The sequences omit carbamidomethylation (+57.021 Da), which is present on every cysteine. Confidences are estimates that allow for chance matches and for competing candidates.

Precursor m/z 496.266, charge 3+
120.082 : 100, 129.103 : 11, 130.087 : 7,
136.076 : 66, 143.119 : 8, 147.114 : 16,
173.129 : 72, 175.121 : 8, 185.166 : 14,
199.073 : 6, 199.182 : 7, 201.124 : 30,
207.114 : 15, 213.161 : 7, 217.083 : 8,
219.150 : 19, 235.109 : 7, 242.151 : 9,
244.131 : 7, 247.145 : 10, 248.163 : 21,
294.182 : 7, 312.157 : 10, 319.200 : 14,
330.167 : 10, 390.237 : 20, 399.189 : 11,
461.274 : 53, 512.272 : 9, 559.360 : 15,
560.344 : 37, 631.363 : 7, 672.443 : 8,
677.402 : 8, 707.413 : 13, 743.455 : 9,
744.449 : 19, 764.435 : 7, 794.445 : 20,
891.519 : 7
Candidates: {"SLESLYSFVAAATK": "99%"}
PTMs: none; Formula: C68H107N15O22; Matched intensity: 82%; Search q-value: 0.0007; From protein: Plectin (PLEC, A0A9L0RSR0); Residues: 844-857; Species: Equus caballus; Residues whose order the peaks leave open: S1-L2, S4-Y6
Ions assigned:
| m/z | ion |
|---|---|
| 147.114 | y_1 |
| 248.163 | y_2 |
| 319.200 | y_3 |
| 390.237 | y_4 |
| 461.274 | y_5 |
| 560.344 | y_6 |
| 707.413 | y_7 |
| 794.445 | y_8 |
| 201.124 | b_2 |
| 330.167 | b_3 |
| 129.103 | y_1-H2O |
| 130.087 | y_1-NH3 |
| 312.157 | b_3-H2O |
| 399.189 | b_4-H2O |
| 512.272 | b_5-H2O |
| 173.129 | a_2 |
| 199.073 | int(ES-H2O) |
| 207.114 | int(SF-CO) |
| 217.083 | int(ES) |
| 219.150 | int(FV-CO) |
| 235.109 | int(SF) |
| 242.151 | int(VAA) |
| 244.131 | int(AAT) |
| 247.145 | int(FV) |
| 120.082 | imm. F |
| 136.076 | imm. Y |

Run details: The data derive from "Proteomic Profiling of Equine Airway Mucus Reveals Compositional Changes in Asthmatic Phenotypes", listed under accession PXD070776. organism=Equus caballus. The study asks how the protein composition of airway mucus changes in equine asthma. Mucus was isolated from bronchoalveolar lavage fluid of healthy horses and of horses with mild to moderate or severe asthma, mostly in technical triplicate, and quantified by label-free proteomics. Alcian Blue precipitation of mucus from cell-free BALF, resolubilisation, dialysis, FASP with Lys-C/trypsin digestion, C18 StageTip desalting; nano-LC (PepMap C18, 50 cm) on Q Exactive HF, data-dependent top-15, label-free quantification. Sample conditions: material: airway mucus from bronchoalveolar lavage fluid; extract: Alcian Blue precipitated mucus pellet, FASP tryptic digest. Cleaved with trypsin. Measured on Q Exactive HF (HCD).